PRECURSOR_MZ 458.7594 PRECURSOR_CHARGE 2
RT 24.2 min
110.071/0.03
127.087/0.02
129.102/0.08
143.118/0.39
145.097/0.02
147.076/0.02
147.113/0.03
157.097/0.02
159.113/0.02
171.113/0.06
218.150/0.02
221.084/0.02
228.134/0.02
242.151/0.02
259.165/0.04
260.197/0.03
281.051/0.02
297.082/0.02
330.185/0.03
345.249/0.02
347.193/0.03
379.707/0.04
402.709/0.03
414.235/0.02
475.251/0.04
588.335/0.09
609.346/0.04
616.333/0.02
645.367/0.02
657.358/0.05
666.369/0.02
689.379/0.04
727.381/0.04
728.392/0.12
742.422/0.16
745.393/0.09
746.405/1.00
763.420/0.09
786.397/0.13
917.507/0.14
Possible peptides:
- AVGTLQEAK - almost certain, 99%
PTMs: none
Precursor error: +1.9 ppm
Explained intensity: 64%
Bonds covered: 7 of 8
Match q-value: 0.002
Protein: Lysine-specific demethylase hairless (HR, O43593)
Residues the ladder does not order: A1-V2
Peak identities: 746.405 is y7, 143.118 is a2, 728.392 is y7-H2O, 588.335 is y5, 129.102 is y1-H2O, 171.113 is b2, 689.379 is y6, 475.251 is y4, 347.193 is y3, 147.113 is y1, 414.235 is y8-H2O++, 157.097 is VG internal, 218.150 is y2, 228.134 is b3, 242.151 is LQ internal

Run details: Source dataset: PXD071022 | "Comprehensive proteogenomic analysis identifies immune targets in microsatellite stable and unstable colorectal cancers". The sample derives from Homo sapiens. Note that the peptides were measured with no protease digestion. For these measurements the instrument was Orbitrap Ascend.